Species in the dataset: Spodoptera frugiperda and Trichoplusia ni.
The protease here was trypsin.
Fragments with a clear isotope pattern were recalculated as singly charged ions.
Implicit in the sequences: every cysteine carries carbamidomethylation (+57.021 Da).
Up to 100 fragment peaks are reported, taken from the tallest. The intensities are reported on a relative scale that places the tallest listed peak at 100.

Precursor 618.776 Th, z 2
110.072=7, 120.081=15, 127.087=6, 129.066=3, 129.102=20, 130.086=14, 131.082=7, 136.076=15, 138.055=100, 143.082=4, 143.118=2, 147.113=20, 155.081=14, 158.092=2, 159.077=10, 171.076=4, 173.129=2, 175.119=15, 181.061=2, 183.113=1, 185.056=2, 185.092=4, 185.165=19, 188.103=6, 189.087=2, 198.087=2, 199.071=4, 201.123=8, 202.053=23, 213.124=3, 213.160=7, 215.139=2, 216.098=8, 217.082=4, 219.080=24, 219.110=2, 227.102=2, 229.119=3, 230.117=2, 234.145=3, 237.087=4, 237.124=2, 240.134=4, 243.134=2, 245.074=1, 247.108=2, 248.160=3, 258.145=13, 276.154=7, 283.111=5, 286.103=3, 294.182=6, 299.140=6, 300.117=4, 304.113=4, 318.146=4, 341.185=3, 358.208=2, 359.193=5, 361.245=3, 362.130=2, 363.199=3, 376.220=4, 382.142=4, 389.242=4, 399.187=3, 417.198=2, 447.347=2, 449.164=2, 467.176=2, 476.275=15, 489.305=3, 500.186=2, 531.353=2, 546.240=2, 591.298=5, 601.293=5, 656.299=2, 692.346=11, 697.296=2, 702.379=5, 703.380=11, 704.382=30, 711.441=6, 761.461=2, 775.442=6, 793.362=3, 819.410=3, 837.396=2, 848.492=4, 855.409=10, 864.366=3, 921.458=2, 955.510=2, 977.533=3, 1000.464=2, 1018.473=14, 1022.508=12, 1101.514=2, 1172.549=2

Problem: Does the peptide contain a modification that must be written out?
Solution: Yes, the following: oxidation on M2.

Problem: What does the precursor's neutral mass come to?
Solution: The calculation (m/z − 1.00728) × 2 returns 1235.537 Da.

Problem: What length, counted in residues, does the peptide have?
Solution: The peptide has 10 residues.

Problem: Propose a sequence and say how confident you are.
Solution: AM[Oxidation]YYTDSLEK
Confidence in the match: firm

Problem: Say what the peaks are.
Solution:
129.102 → y1-18
130.086 → y1-17
136.076 → imm Y
147.113 → y1
155.081 → b2-64
219.080 → b2
258.145 → y2-18
276.154 → y2
286.103 → internal-TDS-18
304.113 → internal-TDS
318.146 → b3-64
382.142 → b3
389.242 → y3
417.198 → internal-TDSL
467.176 → internal-YTDS
476.275 → y4
591.298 → y5
692.346 → y6
837.396 → y7-18
855.409 → y7
1000.464 → y8-18
1018.473 → y8
1101.514 → y9-64

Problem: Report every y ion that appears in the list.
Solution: y1, y2, y3, y4, y5, y6, y7 and y8.

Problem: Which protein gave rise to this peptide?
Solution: Regucalcin (LOC118276390, A0A9R0EQB1, Spodoptera frugiperda), residues 169 to 178; it is shared, with other genes numbering 1.

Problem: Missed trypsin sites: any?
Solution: No missed cleavages.